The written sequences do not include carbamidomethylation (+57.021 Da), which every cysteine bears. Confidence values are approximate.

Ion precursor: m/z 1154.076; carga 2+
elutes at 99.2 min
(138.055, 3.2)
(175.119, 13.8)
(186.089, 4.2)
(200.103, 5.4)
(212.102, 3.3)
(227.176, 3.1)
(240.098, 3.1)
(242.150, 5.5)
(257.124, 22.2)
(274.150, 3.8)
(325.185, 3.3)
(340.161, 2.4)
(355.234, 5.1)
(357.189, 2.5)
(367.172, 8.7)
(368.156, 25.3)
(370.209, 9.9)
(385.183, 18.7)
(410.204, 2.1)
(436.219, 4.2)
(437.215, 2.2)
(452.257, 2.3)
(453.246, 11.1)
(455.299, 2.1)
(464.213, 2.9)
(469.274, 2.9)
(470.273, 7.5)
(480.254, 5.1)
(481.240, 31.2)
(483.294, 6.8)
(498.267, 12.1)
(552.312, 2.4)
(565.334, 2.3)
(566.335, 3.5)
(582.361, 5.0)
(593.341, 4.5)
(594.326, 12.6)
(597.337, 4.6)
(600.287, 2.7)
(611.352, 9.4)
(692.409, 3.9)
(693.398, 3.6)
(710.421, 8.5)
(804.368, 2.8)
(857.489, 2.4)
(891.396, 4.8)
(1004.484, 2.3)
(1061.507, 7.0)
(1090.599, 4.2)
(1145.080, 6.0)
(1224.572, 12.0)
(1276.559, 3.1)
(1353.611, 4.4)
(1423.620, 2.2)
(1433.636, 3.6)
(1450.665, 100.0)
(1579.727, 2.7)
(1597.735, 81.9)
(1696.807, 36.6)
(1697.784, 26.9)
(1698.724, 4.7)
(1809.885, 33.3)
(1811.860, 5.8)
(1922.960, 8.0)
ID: QGAQILVFPEYGLSGFYFDR
Probability correct: 0.99
Formula: C110H155N25O30
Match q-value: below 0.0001
Precursor neutral mass: 2306.137 Da
Assignments: y12 = 1450.665 | y13 = 1597.735 | y14 = 1696.807 | y15 = 1809.885 | b5-NH3 = 481.240 | b4-NH3 = 368.156 | b3 = 257.124 | b4 = 385.183 | y1 = 175.119 | b6-NH3 = 594.326 | b5 = 498.267 | y10 = 1224.572 | int. GAQI = 370.209 | b6 = 611.352 | b4-H2O = 367.172 | b7 = 710.421 | y16 = 1922.960 | a5 = 470.273 | y9 = 1061.507 | prec-H2O++ = 1145.080 | int. QI = 242.150 | int. AQ = 200.103 | int. QIL = 355.234 | b5-H2O = 480.254 | y7 = 891.396 | b6-H2O = 593.341 | y11 = 1353.611 | b2 = 186.089 | b7-H2O = 692.409 | y12-NH3 = 1433.636 | b7-NH3 = 693.398 | b3-NH3 = 240.098 | int. IL = 227.176 | y6 = 804.368 | y13-H2O = 1579.727 | a4 = 357.189 | b8 = 857.489 | y8 = 1004.484 | y3 = 437.215

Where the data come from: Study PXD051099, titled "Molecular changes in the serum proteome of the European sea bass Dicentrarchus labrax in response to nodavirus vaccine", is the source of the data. The sample comes from Dicentrarchus labrax. Sample details: material: blood serum. Digestion of the proteins employed trypsin. Data acquired on Orbitrap Exploris 480.